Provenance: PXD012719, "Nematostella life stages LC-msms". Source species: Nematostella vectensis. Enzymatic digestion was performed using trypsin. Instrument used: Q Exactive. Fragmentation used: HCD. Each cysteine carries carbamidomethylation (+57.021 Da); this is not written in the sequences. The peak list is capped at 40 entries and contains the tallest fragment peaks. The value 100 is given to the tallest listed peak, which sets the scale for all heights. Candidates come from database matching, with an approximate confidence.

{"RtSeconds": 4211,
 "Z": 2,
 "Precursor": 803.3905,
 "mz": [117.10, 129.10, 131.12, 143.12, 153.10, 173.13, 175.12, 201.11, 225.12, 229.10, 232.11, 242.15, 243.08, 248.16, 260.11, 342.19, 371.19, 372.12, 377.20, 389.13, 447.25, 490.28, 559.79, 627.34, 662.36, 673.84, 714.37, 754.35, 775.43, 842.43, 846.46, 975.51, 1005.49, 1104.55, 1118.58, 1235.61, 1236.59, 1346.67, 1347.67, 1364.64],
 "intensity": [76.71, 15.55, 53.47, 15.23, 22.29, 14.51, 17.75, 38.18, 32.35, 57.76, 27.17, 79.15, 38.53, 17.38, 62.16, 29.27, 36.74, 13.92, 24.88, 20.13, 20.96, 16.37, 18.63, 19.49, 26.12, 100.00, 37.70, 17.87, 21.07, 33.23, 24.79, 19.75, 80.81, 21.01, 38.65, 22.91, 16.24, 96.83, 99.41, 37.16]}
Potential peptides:
1) VCPMLYQSHIAMR: very high
Mods: only the fixed ones
Chemical formula: C69H112N20O18S3
Calculated monoisotopic mass: 1604.7626 Da
Matched intensity: 49%
Bond coverage: 9 of 12
Protein: Uncharacterized protein (NEMVEDRAFT_v1g247592, A7SV43)
Protein positions: 305-317
Protein's organism: Nematostella vectensis
Assigned peaks:
y1 175.12
a2 232.11
b2 260.11
int. PML 342.19
y3 377.20
int. CPM 389.13
y4 490.28
y9^2 559.79
y5 627.34
y11^2 673.84
y6 714.37
y7 842.43
y8 1005.49
y9 1118.58
y11 1346.67
y11 13C 1347.67